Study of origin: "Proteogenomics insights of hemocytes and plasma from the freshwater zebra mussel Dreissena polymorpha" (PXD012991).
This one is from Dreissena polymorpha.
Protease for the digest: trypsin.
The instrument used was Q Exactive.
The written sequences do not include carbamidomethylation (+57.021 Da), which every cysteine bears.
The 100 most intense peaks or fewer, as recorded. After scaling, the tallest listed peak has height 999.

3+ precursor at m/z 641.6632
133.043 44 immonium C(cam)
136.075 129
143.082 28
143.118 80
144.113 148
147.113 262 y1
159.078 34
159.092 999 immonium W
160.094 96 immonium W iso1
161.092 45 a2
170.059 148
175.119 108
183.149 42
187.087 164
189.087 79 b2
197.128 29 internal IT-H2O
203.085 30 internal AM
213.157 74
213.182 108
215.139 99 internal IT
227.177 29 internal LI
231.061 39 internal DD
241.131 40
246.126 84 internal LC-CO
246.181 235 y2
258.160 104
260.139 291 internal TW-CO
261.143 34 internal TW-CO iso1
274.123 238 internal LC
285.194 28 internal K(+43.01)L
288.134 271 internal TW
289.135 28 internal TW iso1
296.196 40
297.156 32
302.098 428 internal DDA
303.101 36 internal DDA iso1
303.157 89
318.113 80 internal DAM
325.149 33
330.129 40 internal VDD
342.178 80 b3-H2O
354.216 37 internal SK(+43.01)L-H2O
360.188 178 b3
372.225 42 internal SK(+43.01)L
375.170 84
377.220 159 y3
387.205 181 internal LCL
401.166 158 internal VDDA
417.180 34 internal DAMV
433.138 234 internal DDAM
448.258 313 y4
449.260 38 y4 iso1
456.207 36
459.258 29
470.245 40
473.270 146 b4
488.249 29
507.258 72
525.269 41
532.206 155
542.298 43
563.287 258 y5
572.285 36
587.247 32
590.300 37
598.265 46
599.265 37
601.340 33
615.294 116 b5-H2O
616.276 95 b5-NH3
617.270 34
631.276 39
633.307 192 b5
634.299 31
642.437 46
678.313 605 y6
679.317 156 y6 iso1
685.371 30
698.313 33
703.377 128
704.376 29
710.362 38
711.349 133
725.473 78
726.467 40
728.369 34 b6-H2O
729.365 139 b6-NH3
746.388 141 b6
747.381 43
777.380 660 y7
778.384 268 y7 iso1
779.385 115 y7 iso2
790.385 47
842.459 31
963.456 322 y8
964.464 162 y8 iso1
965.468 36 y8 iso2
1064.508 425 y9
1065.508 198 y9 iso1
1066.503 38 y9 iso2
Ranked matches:
  TSK(+43.01)LCLITWVDDAMVK (strong)
Mods: carbamylation on K3; Molecular formula: C84H139N21O26S2; Theoretical neutral mass: 1921.9642 Da; Mass error: +1.9 ppm; Backbone bonds with an ion: 14 of 15; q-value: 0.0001; Source protein: ADF-H domain-containing protein (DPMN_051335, A0A9D4CIT1); Location: 82-97; Protein's organism: Dreissena polymorpha; Neutral mass: 1921.968 Da